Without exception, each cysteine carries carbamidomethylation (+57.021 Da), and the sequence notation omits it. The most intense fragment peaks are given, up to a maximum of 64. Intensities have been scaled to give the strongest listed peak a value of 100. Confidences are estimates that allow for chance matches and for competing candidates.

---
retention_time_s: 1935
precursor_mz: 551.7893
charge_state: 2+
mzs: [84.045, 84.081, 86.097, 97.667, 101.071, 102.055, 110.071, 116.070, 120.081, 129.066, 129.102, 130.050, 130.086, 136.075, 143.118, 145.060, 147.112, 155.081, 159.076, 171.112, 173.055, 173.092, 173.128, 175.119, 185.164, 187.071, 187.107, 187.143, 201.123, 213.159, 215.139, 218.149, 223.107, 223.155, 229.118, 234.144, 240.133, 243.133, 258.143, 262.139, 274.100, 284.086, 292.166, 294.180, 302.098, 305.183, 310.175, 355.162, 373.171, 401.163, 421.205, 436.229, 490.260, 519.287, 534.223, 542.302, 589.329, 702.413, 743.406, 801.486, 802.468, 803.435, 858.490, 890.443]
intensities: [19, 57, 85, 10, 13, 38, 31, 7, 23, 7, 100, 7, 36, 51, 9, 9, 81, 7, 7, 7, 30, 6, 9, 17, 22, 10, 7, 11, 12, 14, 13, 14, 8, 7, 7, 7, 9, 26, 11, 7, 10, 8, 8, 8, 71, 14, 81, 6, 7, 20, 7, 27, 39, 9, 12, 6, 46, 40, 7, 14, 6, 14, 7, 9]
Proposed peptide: N[Deamidated]GEVIVGQSAK (confidence 70%); or N[Deamidated]GEVLVGQSAK (confidence 25%)
These differ only by I and L, which have the same mass.
Explained peaks (best match):
147.112: y1
218.149: y2
305.183: y3
490.260: y5
589.329: y6
702.413: y7
801.486: y8
173.055: b2
302.098: b3
401.163: b4
129.102: y1-H2O
130.086: y1-NH3
201.123: y2-NH3
284.086: b3-H2O
145.060: a2
274.100: a3
373.171: a4
84.045: imm E-H2O
84.081: imm K-NH3
86.097: imm L/I
101.071: imm Q
102.055: imm E

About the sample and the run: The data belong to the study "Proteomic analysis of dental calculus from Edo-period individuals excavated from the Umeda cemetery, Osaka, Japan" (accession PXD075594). Conditions of this sample: organism: Homo sapiens; material: dental calculus (archaeological). The protease used was trypsin. The peptide ions were fragmented by HCD; the mass spectrometer was Q Exactive Plus.